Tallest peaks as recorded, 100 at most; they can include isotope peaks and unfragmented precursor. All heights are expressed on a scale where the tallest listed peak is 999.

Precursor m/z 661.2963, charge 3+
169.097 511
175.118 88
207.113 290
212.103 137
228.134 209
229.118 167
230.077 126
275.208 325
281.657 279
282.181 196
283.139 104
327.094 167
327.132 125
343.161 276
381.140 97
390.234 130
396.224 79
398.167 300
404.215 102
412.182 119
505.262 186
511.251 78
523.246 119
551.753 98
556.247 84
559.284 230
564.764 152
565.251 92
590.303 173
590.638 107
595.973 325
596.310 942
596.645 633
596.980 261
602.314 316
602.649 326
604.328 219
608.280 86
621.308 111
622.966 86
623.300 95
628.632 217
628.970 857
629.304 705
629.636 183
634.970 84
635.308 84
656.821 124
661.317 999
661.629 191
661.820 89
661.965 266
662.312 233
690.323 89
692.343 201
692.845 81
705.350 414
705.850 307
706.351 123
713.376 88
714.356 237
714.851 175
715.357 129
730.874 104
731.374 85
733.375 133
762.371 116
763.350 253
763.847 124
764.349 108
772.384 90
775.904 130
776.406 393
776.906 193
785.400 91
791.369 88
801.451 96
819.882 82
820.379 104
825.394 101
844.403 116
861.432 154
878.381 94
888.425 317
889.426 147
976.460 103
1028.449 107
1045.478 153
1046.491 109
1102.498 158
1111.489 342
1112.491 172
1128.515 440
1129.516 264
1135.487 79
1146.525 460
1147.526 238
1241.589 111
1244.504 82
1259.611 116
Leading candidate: GGIDNPAITS(+79.97)DQEVDDKK
Confidence in the match: 98%
Chemical formula: C78H129N22O36P | Calculated monoisotopic mass: 1980.8677 Da | Mass error: -0.3 ppm | Cleavages seen: 11 of 17 | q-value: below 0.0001 | Protein match: Rho GTPase-activating protein 5 (Arhgap5, P97393) | Protein positions: 1210-1227
Annotation: 228.134 [b3], 275.208 [y2], 282.181 [int. PAI], 283.139 [int. NPA], 327.132 [int. DNP], 343.161 [b4], 390.234 [y3], 396.224 [int. NPAI], 398.167 [int. DNPA], 505.262 [y4], 523.246 [y9-H3PO4^2], 604.328 [y5], 628.632 [parent-H3PO4^3], 714.356 [y13-H3PO4^2], 733.375 [y6], 763.350 [y13^2], 763.847 [y13^2 13C], 764.349 [y13^2 13C2], 844.403 [y7-NH3], 861.432 [y7], 976.460 [y8], 1045.478 [y9-H3PO4], 1046.491 [y9-H3PO4 13C], 1146.525 [y10-H3PO4], 1147.526 [y10-H3PO4 13C], 1244.504 [y10], 1259.611 [y11-H3PO4]
Looks chimeric with: QHSQTPSTLNPTMPASER (3+, m/z 661.32): 175.118 [y1], 559.284 [y5], 690.323 [y6], 791.369 [y7], 888.425 [y8]

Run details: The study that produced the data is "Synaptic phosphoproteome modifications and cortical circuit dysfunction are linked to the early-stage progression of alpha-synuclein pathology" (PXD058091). Derived from Mus musculus. Sample details: strain: C57; material: sensorimotor cortex homogenate; treatment: alpha-synuclein preformed fibrils; time: 3 months post-injection; extract: phosphopeptide enrichment (PolyMAC). Protease: trypsin. Mass spectrometer: Orbitrap Fusion Lumos. Fragmentation method: HCD.